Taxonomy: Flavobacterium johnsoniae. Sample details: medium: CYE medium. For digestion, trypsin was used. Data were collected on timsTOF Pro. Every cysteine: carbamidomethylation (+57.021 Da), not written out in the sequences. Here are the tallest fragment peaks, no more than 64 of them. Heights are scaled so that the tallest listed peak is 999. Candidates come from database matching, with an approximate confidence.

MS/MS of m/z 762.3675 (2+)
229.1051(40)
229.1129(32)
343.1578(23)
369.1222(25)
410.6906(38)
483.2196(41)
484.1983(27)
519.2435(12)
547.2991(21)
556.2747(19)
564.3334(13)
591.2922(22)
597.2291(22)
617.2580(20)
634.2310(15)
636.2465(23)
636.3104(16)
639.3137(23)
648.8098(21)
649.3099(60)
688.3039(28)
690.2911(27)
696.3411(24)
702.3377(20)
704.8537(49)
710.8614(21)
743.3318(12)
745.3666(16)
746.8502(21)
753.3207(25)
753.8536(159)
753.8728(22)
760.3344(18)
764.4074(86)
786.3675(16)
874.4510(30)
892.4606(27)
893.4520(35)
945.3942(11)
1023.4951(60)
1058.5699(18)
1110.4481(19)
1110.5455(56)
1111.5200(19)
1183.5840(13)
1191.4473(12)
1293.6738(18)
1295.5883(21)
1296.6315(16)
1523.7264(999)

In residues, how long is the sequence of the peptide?
13 residues in total.

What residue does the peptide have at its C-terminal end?
Lysine (K).

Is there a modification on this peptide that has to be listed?
No, none to report.

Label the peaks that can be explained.
564.3334: y4+
764.4074: y6+
892.4606: y7+
1023.4951: y8+
1110.5455: y9+
591.2922: y10++
704.8537: y12++
343.1578: b3+
760.3344: b7+
547.2991: y4-NH3+
874.4510: y7-H2O+
639.3137: y11-H2O++
696.3411: y12-NH3++
483.2196: b5-H2O+
484.1983: b5-NH3+
753.8536: precursor-NH3++
1523.7264: precursor+

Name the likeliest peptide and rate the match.
* DLNASMQAENFRK [99%]

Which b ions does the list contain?
b3 and b7.

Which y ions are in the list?
y4, y6, y7, y8, y9, y10 and y12.